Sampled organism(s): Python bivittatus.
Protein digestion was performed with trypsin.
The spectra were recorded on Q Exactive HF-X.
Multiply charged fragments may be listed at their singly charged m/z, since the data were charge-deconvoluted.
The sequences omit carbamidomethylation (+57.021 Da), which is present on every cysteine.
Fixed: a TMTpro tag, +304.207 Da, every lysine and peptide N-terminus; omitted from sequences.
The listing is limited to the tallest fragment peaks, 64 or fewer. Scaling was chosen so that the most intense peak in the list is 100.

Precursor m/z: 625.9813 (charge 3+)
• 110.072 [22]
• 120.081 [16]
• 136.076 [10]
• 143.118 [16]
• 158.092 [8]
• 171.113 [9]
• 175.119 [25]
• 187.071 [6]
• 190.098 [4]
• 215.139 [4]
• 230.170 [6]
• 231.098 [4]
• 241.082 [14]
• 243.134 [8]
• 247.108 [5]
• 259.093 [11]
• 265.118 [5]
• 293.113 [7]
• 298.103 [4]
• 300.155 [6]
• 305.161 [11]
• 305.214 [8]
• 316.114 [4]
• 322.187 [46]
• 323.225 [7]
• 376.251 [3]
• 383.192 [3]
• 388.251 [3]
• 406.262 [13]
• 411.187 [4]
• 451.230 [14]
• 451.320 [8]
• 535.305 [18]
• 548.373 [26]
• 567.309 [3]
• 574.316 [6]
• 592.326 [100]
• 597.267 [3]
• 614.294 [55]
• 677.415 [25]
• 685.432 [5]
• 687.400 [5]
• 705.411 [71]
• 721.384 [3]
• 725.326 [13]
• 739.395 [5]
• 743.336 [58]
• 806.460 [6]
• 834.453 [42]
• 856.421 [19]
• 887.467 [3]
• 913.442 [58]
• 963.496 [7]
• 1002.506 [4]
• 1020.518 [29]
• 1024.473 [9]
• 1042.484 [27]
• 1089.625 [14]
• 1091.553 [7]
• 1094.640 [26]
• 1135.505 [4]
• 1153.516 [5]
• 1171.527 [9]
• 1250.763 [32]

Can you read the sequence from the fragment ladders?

The neutral mass calculated from the precursor m/z 625.9813 and charge 3+ is 1874.922 Da.

y series, read from the C-terminus, beginning at water plus a proton (19.018):
y1 175.119: +156.101 = R
y2 322.187: +147.068 = F
y3 451.230: +129.043 = E
y4 614.294: +163.064 = Y
y5 743.336: +129.042 = E
y6 856.421: +113.085 = L/I
y7 913.442: +57.021 = G
y8 1042.484: +129.042 = E
y9 1171.527: +129.043 = E
Delta mass, final y ion to intact peptide (MH+): 704.40 = a gap that this step does not resolve

Series: b; read from: N-terminus; start: a proton (1.007):
b1 406.262: +405.255 = T with the terminal +304.21
b2 535.305: +129.043 = E
b3 592.326: +57.021 = G
b4 705.411: +113.085 = L/I
b5 834.453: +129.042 = E
b6 963.496: +129.043 = E
b7 1020.518: +57.022 = G

The sequence assigned to this spectrum is TEGLEEGLEYEFR, and its computed mass is 1874.922 Da. The steps do not tell L from I, so the letters chosen there are not shown by the ladders.

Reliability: near certain
What each peak is:
- 175.119: y1
- 322.187: y2
- 451.230: y3
- 614.294: y4
- 743.336: y5
- 856.421: y6
- 913.442: y7
- 1042.484: y8
- 1171.527: y9
- 406.262: b1
- 535.305: b2
- 592.326: b3
- 705.411: b4
- 834.453: b5
- 963.496: b6
- 1020.518: b7
- 158.092: y1-NH3
- 305.161: y2-NH3
- 597.267: y4-NH3
- 725.326: y5-H2O
- 1024.473: y8-H2O
- 1153.516: y9-H2O
- 574.316: b3-H2O
- 687.400: b4-H2O
- 1002.506: b7-H2O
- 677.415: a4
- 806.460: a5
- 143.118: int GL-CO
- 171.113: int GL
- 187.071: int EG
- 215.139: int LE-CO
- 231.098: int EE-CO
- 241.082: int EE-H2O
- 243.134: int LE
- 259.093: int EE
- 265.118: int EY-CO
- 293.113: int EY
- 298.103: int EEG-H2O
- 300.155: int EGL
- 316.114: int EEG
- 120.081: imm. F
- 136.076: imm. Y
- 305.214: tag ion